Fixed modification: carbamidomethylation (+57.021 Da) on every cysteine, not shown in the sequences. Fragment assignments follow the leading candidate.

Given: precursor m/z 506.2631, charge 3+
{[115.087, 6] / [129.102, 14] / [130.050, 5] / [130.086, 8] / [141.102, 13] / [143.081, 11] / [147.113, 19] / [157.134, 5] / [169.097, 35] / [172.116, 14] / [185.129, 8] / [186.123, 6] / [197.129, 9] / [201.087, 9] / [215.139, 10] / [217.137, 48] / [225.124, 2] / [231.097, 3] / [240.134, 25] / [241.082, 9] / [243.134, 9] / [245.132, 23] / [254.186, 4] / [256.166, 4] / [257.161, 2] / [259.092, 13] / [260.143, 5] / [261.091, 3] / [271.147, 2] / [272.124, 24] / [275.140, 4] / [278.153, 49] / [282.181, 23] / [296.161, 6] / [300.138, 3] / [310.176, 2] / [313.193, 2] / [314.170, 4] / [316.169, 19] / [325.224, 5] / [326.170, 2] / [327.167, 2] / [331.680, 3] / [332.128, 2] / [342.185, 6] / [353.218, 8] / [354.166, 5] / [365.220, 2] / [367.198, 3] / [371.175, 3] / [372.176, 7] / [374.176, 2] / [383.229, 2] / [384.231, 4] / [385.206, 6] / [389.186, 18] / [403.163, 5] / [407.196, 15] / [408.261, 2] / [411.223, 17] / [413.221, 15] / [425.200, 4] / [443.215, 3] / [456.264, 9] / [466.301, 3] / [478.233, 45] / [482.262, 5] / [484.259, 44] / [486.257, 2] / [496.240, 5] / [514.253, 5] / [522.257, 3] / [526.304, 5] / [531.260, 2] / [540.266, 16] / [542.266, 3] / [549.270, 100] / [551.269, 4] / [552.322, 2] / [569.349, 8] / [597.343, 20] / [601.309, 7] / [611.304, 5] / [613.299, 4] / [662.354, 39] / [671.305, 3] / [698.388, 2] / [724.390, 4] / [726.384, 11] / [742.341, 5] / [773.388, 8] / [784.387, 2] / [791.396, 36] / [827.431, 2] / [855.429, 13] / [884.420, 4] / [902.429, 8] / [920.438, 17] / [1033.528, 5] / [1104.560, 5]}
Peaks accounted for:
- 147.113: y1+ +K
- 278.153: y2+ +M
- 407.196: y3+ +E
- 478.233: y4+ +A
- 549.270: y5+ +A
- 275.140: y5++
- 662.354: y6+ +I
- 331.680: y6++
- 791.396: y7+ +E
- 920.438: y8+ +E
- 1033.528: y9+ +L
- 1104.560: y10+ +A
- 601.309: y11++ +P
- 245.132: b2+ +MI
- 316.169: b3+ +A
- 413.221: b4+ +P
- 484.259: b5+ +A
- 597.343: b6+ +L
- 726.384: b7+ +E
- 855.429: b8+ +E
- 129.102: y1-H2O+
- 130.086: y1-NH3+
- 260.143: y2-H2O+
- 389.186: y3-H2O+
- 531.260: y5-H2O+
- 773.388: y7-H2O+
- 902.429: y8-H2O+
- 217.137: a2+
- 456.264: a5+
- 569.349: a6+
- 698.388: a7+
- 827.431: a8+
- 115.087: internal-AA-CO
- 141.102: internal-AP-CO
- 143.081: internal-AA
- 157.134: internal-IA-CO
- 169.097: internal-AP
- 185.129: internal-IA
- 201.087: internal-AE
- 215.139: internal-LE-CO
- 225.124: internal-LE-H2O
- 231.097: internal-EE-CO
- 240.134: internal-APA
- 241.082: internal-EE-H2O
- 243.134: internal-LE
- 256.166: internal-IAA
- 259.092: internal-EE
- 261.091: internal-EM
- 272.124: internal-AAE
- 282.181: internal-IAP
- 296.161: internal-ALE-H2O
- 314.170: internal-ALE
- 332.128: internal-AEM
- 353.218: internal-IAPA
- 354.166: internal-LEE-H2O
- 372.176: internal-LEE
- 385.206: internal-EIAA
- 403.163: internal-AAEM
- 411.223: internal-PALE
- 443.215: internal-ALEE
- 540.266: internal-PALEE
Rank 1: MIAPALEEIAAEMK
How sure: confident, 99%
Alternatives: none in contention
PTMs: none; Theoretical neutral mass: 1515.7677 Da; Precursor error: -0.1 ppm; Matched intensity: 86%; Bonds covered: 12 of 13; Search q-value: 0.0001; Measured neutral mass: 1515.767 Da; Stretches of unproven order: M1-I2

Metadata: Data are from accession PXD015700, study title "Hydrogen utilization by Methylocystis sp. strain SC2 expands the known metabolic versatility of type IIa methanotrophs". In terms of species, the sample is from Methylocystis hydrogenophila. Experimental condition: strain: SC2; material: cells. Proteolytic enzyme: trypsin. Measurements were performed with Q Exactive as the instrument.